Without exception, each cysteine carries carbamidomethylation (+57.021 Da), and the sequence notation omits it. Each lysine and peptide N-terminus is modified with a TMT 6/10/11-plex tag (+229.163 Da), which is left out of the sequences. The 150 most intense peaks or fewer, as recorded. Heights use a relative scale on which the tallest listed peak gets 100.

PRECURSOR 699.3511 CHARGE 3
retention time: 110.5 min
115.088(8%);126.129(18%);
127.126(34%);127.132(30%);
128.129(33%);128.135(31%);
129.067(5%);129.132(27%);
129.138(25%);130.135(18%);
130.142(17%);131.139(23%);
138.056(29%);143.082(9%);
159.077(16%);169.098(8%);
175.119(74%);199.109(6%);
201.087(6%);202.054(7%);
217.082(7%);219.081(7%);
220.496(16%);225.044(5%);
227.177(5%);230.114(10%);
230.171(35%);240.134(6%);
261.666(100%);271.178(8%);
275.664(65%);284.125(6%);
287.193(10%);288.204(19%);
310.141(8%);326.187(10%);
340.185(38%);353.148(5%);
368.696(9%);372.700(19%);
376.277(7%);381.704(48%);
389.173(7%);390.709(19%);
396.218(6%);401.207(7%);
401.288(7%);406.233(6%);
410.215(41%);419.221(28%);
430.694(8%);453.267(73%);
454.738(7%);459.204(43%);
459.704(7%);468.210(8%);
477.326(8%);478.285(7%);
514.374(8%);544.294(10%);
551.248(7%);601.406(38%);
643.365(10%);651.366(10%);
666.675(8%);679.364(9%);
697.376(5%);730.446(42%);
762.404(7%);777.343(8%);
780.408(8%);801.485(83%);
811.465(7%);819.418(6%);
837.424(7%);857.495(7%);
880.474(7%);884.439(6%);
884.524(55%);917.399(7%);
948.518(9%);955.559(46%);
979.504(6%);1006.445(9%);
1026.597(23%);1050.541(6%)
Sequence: GPS[Phospho]PETGAAAM[Oxidation]AESIIIR [0.99]
Modified residues: phosphorylation on S3 and oxidation on M11
Matched intensity: 54%
Bond coverage: 12 of 17
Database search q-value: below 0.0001
Protein's organism: Mus musculus
Precursor neutral mass: 2095.031 Da
Order taken from the database: P2-S3, P4-E5, T6-A8
Marked peaks:
175.119  y1
288.204  y2
401.288  y3
514.374  y4
601.406  y5
730.446  y6
801.485  y7
948.518  y8
287.193  b1
551.248  b3
777.343  b5
1006.445  b8
271.178  y2-NH3
884.524  y8-CH4SO
955.559  y9-CH4SO
1026.597  y10-CH4SO
453.267  b3-H3PO4
679.364  b5-H3PO4
780.408  b6-H3PO4
837.424  b7-H3PO4
917.399  b7-H2O
979.504  b9-H3PO4
1050.541  b10-H3PO4
230.114  internal-TGA
401.207  internal-AESI
230.171  intact tag
126.129  reporter ion
127.126  reporter ion
127.132  reporter ion
128.129  reporter ion
128.135  reporter ion
129.132  reporter ion
129.138  reporter ion
130.135  reporter ion
130.142  reporter ion
131.139  reporter ion

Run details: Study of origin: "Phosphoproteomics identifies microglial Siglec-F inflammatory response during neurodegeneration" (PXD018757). Species of origin: Mus musculus. Cleaved with trypsin. Fragmentation was carried out by HCD.